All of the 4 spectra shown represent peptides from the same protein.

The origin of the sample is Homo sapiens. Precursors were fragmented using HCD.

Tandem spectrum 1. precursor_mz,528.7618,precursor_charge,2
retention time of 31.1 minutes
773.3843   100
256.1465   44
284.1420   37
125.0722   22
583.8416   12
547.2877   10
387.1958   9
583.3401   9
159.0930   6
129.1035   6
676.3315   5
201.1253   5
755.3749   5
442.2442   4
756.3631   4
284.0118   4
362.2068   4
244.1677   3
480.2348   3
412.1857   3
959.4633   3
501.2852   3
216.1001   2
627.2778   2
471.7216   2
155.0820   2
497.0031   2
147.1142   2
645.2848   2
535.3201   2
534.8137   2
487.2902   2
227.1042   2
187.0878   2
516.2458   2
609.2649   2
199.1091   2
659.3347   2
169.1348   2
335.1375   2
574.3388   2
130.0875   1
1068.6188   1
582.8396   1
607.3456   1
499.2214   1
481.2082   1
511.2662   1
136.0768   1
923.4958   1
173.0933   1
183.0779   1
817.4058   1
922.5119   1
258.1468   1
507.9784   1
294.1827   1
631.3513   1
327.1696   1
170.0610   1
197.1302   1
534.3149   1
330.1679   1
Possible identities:
- PWPEGQSQK (confidence 99%)
Marked peaks:
147.1142  y1
362.2068  y3
547.2877  y5
676.3315  y6
773.3843  y7
387.1958  y7++
959.4633  y8
480.2348  y8++
284.1420  b2
129.1035  y1-H2O
130.0875  y1-NH3
258.1468  y2-NH3
755.3749  y7-H2O
756.3631  y7-NH3
471.7216  y8-NH3++
256.1465  a2
199.1091  internal PE-CO
216.1001  internal QS
227.1042  internal PE
412.1857  internal PEGQ
499.2214  internal PEGQS
627.2778  internal PEGQSQ
159.0930  imm W

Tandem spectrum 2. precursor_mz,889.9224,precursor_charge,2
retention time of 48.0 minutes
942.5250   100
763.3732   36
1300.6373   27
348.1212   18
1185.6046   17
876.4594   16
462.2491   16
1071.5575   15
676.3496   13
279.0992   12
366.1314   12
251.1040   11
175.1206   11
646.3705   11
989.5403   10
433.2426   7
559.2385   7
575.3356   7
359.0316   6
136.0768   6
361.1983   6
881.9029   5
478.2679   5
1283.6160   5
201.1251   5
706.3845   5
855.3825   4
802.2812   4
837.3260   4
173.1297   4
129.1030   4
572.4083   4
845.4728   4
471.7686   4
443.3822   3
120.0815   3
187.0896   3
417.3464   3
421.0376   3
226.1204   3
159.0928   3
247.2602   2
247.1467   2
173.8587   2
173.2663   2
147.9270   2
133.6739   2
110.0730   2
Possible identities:
- DYSLDNEPAQALTWR (confidence 99%)
Marked peaks:
175.1206  y1
361.1983  y2
462.2491  y3
575.3356  y4
646.3705  y5
845.4728  y7
942.5250  y8
471.7686  y8++
1071.5575  y9
1185.6046  y10
1300.6373  y11
279.0992  b2
366.1314  b3
837.3260  b7
1283.6160  y11-NH3
348.1212  b3-H2O
251.1040  a2
173.1297  internal SL-CO
201.1251  internal SL
136.0768  imm Y
159.0928  imm W

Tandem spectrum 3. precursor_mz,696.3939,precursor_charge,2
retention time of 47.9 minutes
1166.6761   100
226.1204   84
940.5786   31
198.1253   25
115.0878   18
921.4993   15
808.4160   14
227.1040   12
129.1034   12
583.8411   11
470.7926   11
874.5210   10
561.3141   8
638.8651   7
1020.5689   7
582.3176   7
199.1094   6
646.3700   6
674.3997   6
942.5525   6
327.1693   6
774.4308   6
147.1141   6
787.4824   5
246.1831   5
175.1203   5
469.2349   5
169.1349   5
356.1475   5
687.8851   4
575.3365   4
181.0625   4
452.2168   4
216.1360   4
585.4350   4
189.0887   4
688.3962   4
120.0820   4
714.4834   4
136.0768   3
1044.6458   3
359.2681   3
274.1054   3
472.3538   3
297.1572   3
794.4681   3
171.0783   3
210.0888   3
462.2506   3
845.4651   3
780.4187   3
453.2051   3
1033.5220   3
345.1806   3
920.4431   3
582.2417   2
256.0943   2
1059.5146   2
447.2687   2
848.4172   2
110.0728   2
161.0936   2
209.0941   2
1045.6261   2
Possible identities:
- PQPEPEELLIVK (confidence 99%)
Marked peaks:
147.1141  y1
246.1831  y2
359.2681  y3
472.3538  y4
585.4350  y5
714.4834  y6
940.5786  y8
470.7926  y8++
1166.6761  y10
583.8411  y10++
226.1204  b2
452.2168  b4
920.4431  b8
1033.5220  b9
129.1034  y1-H2O
638.8651  y11-H2O++
209.0941  b2-NH3
198.1253  a2
687.8851  parent-NH3++
199.1094  internal PE-CO
227.1040  internal PE
356.1475  internal EPE
453.2051  internal PEPE
469.2349  internal PEEL
582.2417  internal PEPEE
582.3176  internal PEELL

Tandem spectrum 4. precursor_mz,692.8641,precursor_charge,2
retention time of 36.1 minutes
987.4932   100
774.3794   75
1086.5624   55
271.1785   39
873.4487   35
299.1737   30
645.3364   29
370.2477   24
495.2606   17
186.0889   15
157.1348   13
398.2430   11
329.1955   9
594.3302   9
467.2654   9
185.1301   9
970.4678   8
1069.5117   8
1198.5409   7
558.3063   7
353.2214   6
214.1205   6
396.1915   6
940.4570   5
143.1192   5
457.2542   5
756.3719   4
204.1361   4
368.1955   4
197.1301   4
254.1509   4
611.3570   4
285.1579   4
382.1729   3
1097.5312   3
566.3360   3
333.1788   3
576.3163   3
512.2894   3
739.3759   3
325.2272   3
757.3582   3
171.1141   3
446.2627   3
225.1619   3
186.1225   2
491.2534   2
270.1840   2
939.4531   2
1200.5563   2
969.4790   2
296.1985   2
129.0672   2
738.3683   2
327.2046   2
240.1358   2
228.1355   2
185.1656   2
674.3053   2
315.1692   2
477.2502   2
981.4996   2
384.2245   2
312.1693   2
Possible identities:
- GAGLVNVESTQGPR (confidence 99%)
Marked peaks:
329.1955  y3
457.2542  y4
558.3063  y5
645.3364  y6
774.3794  y7
873.4487  y8
987.4932  y9
1086.5624  y10
129.0672  b2
186.0889  b3
299.1737  b4
398.2430  b5
512.2894  b6
611.3570  b7
312.1693  y3-NH3
756.3719  y7-H2O
757.3582  y7-NH3
969.4790  y9-H2O
970.4678  y9-NH3
495.2606  b6-NH3
594.3302  b7-NH3
271.1785  a4
370.2477  a5
143.1192  internal GL-CO
171.1141  internal GL
214.1205  internal VN
270.1840  internal GLV
327.2046  internal LVN
384.2245  internal GLVN

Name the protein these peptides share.
Zinc finger and SCAN domain-containing protein 20 (ZSCAN20, P17040).

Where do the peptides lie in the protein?
PQPEPEELLIVK (13-24), PWPEGQSQK (167-175), DYSLDNEPAQALTWR (289-303), GAGLVNVESTQGPR (456-469).

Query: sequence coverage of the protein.
50 of its 1043 residues (5%).